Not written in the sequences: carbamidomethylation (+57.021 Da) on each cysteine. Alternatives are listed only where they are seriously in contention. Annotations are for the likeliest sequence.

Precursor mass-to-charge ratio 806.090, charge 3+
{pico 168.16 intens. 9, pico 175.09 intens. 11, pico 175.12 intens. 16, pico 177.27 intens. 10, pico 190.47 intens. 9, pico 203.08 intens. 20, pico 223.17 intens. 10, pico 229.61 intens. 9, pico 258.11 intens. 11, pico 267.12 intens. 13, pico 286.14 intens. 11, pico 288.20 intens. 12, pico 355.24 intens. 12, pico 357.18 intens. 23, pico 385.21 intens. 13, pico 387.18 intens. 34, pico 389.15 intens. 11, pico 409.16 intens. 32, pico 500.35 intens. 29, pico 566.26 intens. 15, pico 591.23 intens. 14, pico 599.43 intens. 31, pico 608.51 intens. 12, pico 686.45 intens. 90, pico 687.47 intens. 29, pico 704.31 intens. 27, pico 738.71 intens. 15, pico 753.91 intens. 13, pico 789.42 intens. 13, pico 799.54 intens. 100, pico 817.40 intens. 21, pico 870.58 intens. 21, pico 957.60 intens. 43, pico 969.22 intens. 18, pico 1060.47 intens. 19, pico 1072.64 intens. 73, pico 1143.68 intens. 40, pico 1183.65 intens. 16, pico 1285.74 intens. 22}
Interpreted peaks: 175.09 (a2), 175.12 (y1), 203.08 (b2), 258.11 (int. EQ), 288.20 (y2), 357.18 (int. LQD), 389.15 (int. MEQ), 500.35 (y4), 591.23 (b5), 599.43 (y5), 686.45 (y6), 704.31 (b6), 799.54 (y7), 817.40 (b7), 870.58 (y8), 957.60 (y9), 1060.47 (b9), 1072.64 (y10), 1143.68 (y11), 1285.74 (y13)
Proposed peptide: AMMEQILQDAAAADSALSVVLLR [secure]
Mods: none | Explained intensity: 69% | Bonds covered: 16 of 22 | From protein: UDP-glucose 4-epimerase (galE, E6MFA7) | Order not shown by the fragments: A1-M2, M3-Q5, Q8-D9, V20-L21

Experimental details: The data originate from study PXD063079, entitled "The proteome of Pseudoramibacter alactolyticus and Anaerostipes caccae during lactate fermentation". The study's record names Anaerostipes caccae and Pseudoramibacter alactolyticus. Proteomics of the chain-elongating bacteria Pseudoramibacter alactolyticus and Anaerostipes caccae grown on lactate with added acetate. For P. alactolyticus, the effect of leaving out acetate on the soluble proteome was also tested by comparing cultures grown on lactate with and without acetate. Sample conditions: material: cells; time: mid-exponential phase. Proteins were proteolysed with trypsin. Spectra were acquired by HCD fragmentation; the instrument was Q Exactive.